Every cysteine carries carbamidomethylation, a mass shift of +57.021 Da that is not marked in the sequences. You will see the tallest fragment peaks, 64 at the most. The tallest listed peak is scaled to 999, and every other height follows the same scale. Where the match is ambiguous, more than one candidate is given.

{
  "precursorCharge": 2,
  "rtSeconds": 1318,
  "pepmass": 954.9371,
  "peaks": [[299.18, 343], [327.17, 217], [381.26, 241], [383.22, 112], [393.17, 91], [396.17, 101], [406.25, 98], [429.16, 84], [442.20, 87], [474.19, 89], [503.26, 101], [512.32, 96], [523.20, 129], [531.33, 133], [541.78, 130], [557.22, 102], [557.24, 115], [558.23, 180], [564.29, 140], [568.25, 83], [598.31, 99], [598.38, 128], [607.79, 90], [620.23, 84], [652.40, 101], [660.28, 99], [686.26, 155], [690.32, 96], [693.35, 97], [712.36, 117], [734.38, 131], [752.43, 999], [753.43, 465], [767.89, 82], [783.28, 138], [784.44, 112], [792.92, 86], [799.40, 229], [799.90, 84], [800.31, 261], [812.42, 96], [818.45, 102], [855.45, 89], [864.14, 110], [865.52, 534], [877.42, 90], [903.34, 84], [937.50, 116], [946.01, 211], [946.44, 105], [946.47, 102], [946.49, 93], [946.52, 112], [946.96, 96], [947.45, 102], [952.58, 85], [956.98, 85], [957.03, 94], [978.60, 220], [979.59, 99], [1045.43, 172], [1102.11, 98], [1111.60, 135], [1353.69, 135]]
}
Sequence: YYDDENMILGSNLFSK (99%)
Elemental formula: C85H125N19O29S
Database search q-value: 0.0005
Source protein: Periplasmic acid trehalase ATH1 (ATH1, P48016)
Location: 125-140
Species: Saccharomyces cerevisiae
Observed mass: 1907.860 Da
Order not shown by the fragments: G10-L13, F14-K16
What each peak is:
752.43 → y7
865.52 → y8
753.43 → y7 isotope
299.18 → a2
800.31 → b6
381.26 → y3
978.60 → y9
327.17 → b2
946.01 → parent-H2O^2+
686.26 → b5
783.28 → b6-NH3
734.38 → y7-H2O or y13^2+
557.24 → b4
979.59 → y9 isotope
442.20 → b3
903.34 → a7

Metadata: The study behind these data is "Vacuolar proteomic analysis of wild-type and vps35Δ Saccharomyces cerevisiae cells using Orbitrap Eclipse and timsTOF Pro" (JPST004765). Sample origin: Saccharomyces cerevisiae. Experimental condition: strain: BY4741; material: isolated vacuoles; genotype: vps35 deletion; time: stationary phase. Digestion of the proteins employed trypsin. Fragments were measured at unit resolution, so match them within 0.5 m/z.